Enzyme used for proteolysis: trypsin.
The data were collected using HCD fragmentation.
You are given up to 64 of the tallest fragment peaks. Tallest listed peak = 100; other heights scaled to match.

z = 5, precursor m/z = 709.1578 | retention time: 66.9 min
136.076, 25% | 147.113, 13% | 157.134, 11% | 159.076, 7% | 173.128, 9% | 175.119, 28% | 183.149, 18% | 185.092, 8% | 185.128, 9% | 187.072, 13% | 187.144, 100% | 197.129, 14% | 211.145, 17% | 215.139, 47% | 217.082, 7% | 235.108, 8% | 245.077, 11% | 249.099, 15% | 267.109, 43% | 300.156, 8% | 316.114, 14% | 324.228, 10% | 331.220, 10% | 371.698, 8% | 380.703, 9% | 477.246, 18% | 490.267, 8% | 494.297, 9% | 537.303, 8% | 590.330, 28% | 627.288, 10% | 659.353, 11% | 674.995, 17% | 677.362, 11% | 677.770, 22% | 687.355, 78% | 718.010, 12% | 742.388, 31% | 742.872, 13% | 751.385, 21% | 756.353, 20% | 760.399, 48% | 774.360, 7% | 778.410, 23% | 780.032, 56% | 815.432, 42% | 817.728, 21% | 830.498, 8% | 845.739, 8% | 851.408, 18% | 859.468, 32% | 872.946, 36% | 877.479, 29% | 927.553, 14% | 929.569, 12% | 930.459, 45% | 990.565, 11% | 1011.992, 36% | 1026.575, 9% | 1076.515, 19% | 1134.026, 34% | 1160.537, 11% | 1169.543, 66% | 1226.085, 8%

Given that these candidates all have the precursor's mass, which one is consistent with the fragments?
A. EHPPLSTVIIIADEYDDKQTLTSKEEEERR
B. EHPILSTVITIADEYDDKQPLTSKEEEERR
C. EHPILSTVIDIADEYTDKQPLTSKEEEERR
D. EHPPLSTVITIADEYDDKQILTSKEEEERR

B

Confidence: 99%
Peak labels:
  136.076 immonium Y
  157.134 int IA-CO
  159.076 int AD-CO
  175.119 y1+
  183.149 int PI-CO
  185.128 int IA
  187.072 int AD
  187.144 int IT-CO
  197.129 int IT-H2O
  211.145 int PI
  215.139 int IT
  217.082 int DE-CO
  245.077 int DE
  249.099 b2-H2O+
  267.109 b2+
  300.156 int IAD
  316.114 int ADE
  324.228 int PIL
  331.220 y2+
  380.703 b7-H2O++
  477.246 b4+
  537.303 b10-H2O++
  590.330 b5+
  659.353 b6-H2O+
  674.995 y16+++
  677.362 b6+
  687.355 y11++
  718.010 y17+++
  742.872 y12-NH3++
  751.385 y12++
  756.353 y18+++
  760.399 b14++
  778.410 b7+
  780.032 y19+++
  815.432 y13++
  817.728 y20+++
  851.408 y21+++
  859.468 b8-H2O+
  872.946 y14++
  877.479 b8+
  930.459 y15++
  990.565 b9+
  1011.992 y16++
  1076.515 y17++
  1134.026 y18++
  1160.537 y19-H2O++
  1169.543 y19++
  1226.085 y20++